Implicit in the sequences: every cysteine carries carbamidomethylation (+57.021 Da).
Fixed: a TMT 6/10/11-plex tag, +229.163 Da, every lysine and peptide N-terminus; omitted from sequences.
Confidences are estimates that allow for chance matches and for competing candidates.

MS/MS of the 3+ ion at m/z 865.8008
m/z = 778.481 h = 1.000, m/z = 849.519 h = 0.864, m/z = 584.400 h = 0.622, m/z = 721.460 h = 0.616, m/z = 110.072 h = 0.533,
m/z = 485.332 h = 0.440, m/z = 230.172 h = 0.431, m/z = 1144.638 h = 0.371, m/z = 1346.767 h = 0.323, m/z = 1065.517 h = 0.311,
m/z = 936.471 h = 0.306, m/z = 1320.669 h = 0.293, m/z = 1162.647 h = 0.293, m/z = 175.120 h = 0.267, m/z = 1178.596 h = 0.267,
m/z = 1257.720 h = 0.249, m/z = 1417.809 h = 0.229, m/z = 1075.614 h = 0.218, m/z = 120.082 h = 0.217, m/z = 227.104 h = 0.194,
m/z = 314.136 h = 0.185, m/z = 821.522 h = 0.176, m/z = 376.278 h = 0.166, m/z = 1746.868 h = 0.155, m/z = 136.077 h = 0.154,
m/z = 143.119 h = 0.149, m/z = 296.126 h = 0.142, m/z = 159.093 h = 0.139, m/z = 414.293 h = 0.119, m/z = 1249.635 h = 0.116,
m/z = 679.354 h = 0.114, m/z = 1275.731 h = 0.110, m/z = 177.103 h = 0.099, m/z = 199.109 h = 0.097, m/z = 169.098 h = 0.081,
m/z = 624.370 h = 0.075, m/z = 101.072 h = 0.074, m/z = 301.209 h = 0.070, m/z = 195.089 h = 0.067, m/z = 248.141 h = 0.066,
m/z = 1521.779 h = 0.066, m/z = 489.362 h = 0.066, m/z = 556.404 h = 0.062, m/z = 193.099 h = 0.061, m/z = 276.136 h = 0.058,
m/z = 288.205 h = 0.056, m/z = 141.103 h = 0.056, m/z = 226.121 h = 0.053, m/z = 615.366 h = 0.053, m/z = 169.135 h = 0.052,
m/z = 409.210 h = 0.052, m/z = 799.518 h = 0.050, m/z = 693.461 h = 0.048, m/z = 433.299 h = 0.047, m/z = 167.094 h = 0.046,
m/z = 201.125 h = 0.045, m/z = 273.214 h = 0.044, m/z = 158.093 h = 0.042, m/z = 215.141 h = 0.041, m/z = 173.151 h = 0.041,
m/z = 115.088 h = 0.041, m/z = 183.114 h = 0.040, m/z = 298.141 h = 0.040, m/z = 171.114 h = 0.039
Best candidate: ALAVHGAPESLAALEAWTQQFR, confident, 99%
Mods: only the fixed ones; Formula: C115[13C]4H184N31[15N]O33; Calculated monoisotopic mass: 2594.3808 Da; Error: -0.1 ppm; Matched intensity: 89%; Bonds covered: 16 of 21; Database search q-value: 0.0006; Taxon: Cupriavidus necator; Precursor neutral mass: 2594.381 Da; Stretches of unproven order: P8-E9, A16-W17, T18-F21
Identified fragments: 175.120 is y(1); 679.354 is y(5); 936.471 is y(7); 1065.517 is y(8); 1178.596 is y(9); 1249.635 is y(10); 1320.669 is y(11); 301.209 is b(1); 414.293 is b(2); 485.332 is b(3); 584.400 is b(4); 721.460 is b(5); 778.481 is b(6); 849.519 is b(7); 1075.614 is b(9); 1162.647 is b(10); 1275.731 is b(11); 1346.767 is b(12); 1417.809 is b(13); 158.093 is y(1)-NH3; 1144.638 is b(10)-H2O; 1257.720 is b(11)-H2O; 273.214 is a(1); 556.404 is a(4); 693.461 is a(5); 821.522 is a(7); 141.103 is AP-CO internal; 143.119 is AV-CO internal; 167.094 is HG-CO internal; 169.098 is AP internal; 171.114 is AV internal; 183.114 is SL-H2O internal; 195.089 is HG internal; 199.109 is PE-CO internal; 201.125 is SL internal; 226.121 is GAP internal; 227.104 is PE internal; 248.141 is QF-CO internal; 276.136 is QF internal; 296.126 is PES-H2O internal; 298.141 is APE internal; 314.136 is PES internal; 101.072 is immonium Q; 110.072 is immonium H; 120.082 is immonium F; 159.093 is immonium W; 230.172 is tag ion

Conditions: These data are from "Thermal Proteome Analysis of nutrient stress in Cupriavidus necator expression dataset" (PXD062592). The sample material stems from Cupriavidus necator H16. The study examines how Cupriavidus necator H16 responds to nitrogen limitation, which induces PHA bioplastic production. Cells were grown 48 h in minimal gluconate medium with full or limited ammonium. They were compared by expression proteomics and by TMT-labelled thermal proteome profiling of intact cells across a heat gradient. Sample conditions: strain: H16; material: cells. Enzyme used for proteolysis: trypsin. Measurements were performed with Q Exactive as the instrument. The software merged each recognised isotope cluster into one peak at charge 1.